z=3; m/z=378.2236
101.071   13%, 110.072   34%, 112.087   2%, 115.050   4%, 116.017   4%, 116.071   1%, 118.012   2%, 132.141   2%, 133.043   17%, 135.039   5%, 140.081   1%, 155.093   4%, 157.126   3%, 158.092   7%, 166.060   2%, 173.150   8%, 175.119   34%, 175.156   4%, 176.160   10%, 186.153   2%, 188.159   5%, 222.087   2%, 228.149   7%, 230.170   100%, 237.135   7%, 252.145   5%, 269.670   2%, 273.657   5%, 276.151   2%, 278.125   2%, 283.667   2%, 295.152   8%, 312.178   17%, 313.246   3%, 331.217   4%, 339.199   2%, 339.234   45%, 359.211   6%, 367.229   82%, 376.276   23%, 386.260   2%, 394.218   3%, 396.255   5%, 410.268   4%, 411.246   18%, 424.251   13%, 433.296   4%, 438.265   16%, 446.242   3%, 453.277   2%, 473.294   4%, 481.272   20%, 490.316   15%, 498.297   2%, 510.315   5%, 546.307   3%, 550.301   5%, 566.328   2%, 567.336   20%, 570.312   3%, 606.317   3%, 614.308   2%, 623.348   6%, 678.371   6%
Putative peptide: (+229.16)-HAQGVVHR
Confidence in the match: high, 99%
Competing matches: none
Elemental formula: C46[13C]4H82N17[15N]O12
Precursor error: +2.3 ppm
Explained intensity: 67%
Bond coverage: 7 of 7
Source protein: Ribosomal protein S6 kinase alpha-3 (RPS6KA3, P51812)
Residues: 531-538
Taxon: Homo sapiens
Specificity: one end was not made by the enzyme
Assigned peaks: Imm-Q = 101.071, Imm-H = 110.072, Imm-R-NH3 = 112.087, y(1)-NH3+ = 158.092, y(1)+ = 175.119, whole tag = 230.170, internal-VH = 237.135, b(3)++ = 283.667, y(2)-NH3+ = 295.152, y(2)+ = 312.178, a(1)+ = 339.234, b(1)+ = 367.229, y(3)-NH3+ = 394.218, a(2)+ = 410.268, y(3)+ = 411.246, b(2)+ = 438.265, y(4)+ = 510.315, b(3)+ = 566.328, y(5)+ = 567.336, b(4)-NH3+ = 606.317, b(4)+ = 623.348, y(6)-NH3+ = 678.371

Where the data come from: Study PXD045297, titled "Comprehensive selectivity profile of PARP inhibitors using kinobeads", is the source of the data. Organism: Homo sapiens. Sample conditions: material: lysate mix of HEK293, K-562, HepG2 cells and placenta; method: kinobeads pull-down, TMT labelled. Proteins were subjected to digestion with trypsin.